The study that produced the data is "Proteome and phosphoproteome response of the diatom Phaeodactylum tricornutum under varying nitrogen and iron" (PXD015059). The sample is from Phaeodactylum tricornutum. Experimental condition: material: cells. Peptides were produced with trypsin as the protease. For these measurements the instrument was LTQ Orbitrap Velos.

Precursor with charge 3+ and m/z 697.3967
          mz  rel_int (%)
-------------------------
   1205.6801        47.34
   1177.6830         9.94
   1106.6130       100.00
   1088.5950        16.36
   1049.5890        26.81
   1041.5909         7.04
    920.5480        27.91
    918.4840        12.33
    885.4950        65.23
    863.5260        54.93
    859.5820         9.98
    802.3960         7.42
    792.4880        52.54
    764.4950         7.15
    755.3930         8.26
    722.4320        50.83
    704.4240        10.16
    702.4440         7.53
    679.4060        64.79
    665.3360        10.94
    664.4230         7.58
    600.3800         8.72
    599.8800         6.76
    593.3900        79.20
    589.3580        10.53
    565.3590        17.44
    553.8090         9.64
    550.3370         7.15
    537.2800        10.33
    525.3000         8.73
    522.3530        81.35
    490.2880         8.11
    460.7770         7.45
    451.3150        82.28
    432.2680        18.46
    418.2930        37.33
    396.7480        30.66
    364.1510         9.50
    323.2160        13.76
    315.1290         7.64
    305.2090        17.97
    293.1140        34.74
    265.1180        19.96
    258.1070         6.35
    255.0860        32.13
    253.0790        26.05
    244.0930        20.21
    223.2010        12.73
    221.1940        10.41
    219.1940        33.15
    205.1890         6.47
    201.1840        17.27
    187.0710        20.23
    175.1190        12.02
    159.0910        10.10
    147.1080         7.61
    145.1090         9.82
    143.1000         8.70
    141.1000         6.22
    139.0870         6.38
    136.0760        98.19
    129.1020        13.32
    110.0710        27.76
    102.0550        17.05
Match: [+304.2054]-LFNIAGEGVYEAAK[+304.2054]
Estimated confidence: very strong
Mods: an iTRAQ 8-plex tag on the N-terminus and an iTRAQ 8-plex tag on K14
Bonds covered: 13 of 13
Organism: Phaeodactylum tricornutum
Observed mass: 2089.168 Da
Residues the ladder does not order: none
Ions assigned: 451.32 (y1), 522.35 (y2), 593.39 (y3), 722.43 (y4), 885.50 (y5), 1041.59 (y7), 418.29 (b1), 565.36 (b2), 679.41 (b3), 792.49 (b4), 863.53 (b5), 920.55 (b6), 1049.59 (b7), 1106.61 (b8), 1205.68 (b9), 704.42 (y4-H2O), 1088.60 (b8-H2O), 764.50 (a4), 1177.68 (a9), 187.07 (internal-GE), 244.09 (internal-GEG), 258.11 (internal-AGE), 265.12 (internal-YE-CO), 293.11 (internal-YE), 315.13 (internal-AGEG), 364.15 (internal-YEA), 102.06 (Imm-E), 136.08 (Imm-Y), 305.21 (whole tag)